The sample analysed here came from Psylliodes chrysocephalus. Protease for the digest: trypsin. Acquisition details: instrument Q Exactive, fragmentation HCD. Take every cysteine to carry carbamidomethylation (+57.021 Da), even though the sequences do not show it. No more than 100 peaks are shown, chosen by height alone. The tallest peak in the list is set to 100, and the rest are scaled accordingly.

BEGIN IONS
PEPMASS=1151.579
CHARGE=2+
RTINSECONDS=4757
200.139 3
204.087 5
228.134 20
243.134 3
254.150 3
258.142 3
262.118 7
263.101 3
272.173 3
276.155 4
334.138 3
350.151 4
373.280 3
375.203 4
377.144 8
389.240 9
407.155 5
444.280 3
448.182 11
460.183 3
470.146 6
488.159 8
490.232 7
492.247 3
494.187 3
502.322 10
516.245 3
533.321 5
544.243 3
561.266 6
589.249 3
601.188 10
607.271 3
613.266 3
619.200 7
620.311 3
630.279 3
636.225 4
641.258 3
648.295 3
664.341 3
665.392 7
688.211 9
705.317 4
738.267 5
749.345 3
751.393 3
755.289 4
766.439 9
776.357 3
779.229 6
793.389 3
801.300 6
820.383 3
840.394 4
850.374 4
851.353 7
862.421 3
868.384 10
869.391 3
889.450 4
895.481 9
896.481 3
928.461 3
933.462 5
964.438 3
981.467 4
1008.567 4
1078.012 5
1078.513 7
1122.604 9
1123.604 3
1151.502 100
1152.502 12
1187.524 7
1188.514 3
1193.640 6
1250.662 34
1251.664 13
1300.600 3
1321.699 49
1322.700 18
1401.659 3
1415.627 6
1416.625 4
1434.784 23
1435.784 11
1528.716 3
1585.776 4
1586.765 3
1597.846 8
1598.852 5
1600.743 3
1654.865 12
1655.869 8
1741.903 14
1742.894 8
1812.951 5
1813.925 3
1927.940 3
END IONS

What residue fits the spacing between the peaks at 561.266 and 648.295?
They sit 87.029 apart, and that matches serine (S) (residue mass 87.032).

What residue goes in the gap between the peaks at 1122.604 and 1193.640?
The step is 71.036; alanine (A) has residue mass 71.037 and matches it.

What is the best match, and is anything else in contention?
- INFDASGYIAGANIETYLLEK: 0.99

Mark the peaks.
200.139: a2; 228.134: b2; 243.134: internal IE; 258.142: y2-H2O; 262.118: internal NF; 263.101: internal FD; 276.155: y2; 334.138: internal FDA; 375.203: b3; 377.144: internal NFD; 389.240: y3; 448.182: internal NFDA; 490.232: b4; 502.322: y4; 544.243: b5-NH3; 561.266: b5; 648.295: b6; 665.392: y5; 705.317: b7; 766.439: y6; 840.394: a8; 850.374: b8-H2O; 851.353: b8-NH3; 868.384: b8; 869.391: b8 13C; 895.481: y7; 896.481: y7 13C; 964.438: b9-NH3; 981.467: b9; 1008.567: y8; 1122.604: y9; 1123.604: y9 13C; 1193.640: y10; 1250.662: y11; 1251.664: y11 13C; 1321.699: y12; 1322.700: y12 13C; 1434.784: y13; 1435.784: y13 13C; 1597.846: y14; 1598.852: y14 13C; 1654.865: y15; 1655.869: y15 13C; 1741.903: y16; 1742.894: y16 13C; 1812.951: y17

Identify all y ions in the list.
y2, y3, y4, y5, y6, y7, y8, y9, y10, y11, y12, y13, y14, y15, y16 and y17.

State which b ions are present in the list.
b2, b3, b4, b5, b6, b7, b8 and b9.

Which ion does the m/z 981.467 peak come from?
Identity of m/z 981.467: b9 - the first 9 residues (INFDASGYI), charge 1+.